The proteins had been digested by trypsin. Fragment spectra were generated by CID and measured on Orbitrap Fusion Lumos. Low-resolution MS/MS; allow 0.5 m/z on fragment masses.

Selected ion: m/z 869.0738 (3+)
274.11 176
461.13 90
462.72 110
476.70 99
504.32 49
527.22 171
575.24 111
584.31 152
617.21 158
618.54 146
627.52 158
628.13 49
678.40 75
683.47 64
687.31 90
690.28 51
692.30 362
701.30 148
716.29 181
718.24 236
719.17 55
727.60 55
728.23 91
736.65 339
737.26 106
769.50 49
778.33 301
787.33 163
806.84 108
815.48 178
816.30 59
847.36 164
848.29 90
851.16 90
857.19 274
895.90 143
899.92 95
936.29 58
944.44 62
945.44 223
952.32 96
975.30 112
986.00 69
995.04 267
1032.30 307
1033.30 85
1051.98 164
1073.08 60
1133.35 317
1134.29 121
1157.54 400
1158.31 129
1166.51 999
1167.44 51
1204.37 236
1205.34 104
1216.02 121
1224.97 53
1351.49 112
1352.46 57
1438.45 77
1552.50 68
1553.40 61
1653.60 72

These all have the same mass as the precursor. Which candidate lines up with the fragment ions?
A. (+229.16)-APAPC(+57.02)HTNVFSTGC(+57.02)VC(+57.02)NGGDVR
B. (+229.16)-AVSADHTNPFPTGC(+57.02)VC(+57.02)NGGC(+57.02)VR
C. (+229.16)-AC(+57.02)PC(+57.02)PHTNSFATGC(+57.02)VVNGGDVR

C.

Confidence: 99%
Peak annotations: y2 = 274.11 | y6 = 617.21 | y7 = 716.29 | y9 = 975.30 | y10 = 1032.30 | y11 = 1133.35 | y12 = 1204.37 | y13 = 1351.49 | y14 = 1438.45 | y15 = 1552.50 | y16 = 1653.60 | y18++ = 944.44 | y19+++ = 683.47 | y20++ = 1073.08 | b2 = 461.13 | b4 = 718.24 | b6 = 952.32 | b6++ = 476.70 | b7++ = 527.22 | b8++ = 584.31 | b10++ = 701.30 | b11++ = 736.65 | b15++ = 945.44 | b16++ = 995.04 | b17++ = 1051.98 | b20++ = 1166.51 | b21++ = 1216.02 | b10-H2O++ = 692.30 | b12-H2O++ = 778.33 | b13-H2O++ = 806.84 | b16-H2O++ = 986.00 | b20-H2O++ = 1157.54 | a4 = 690.28 | b11-NH3++ or b11-H2O++ = 728.23 | b12++ or a5 = 787.33 | y8 or b5 = 815.48 | y17++ or b14++ = 895.90 | b4 isotope = 719.17 | y10 isotope = 1033.30 | y11 isotope = 1134.29 | y12 isotope = 1205.34 | y13 isotope = 1352.46 | y15 isotope = 1553.40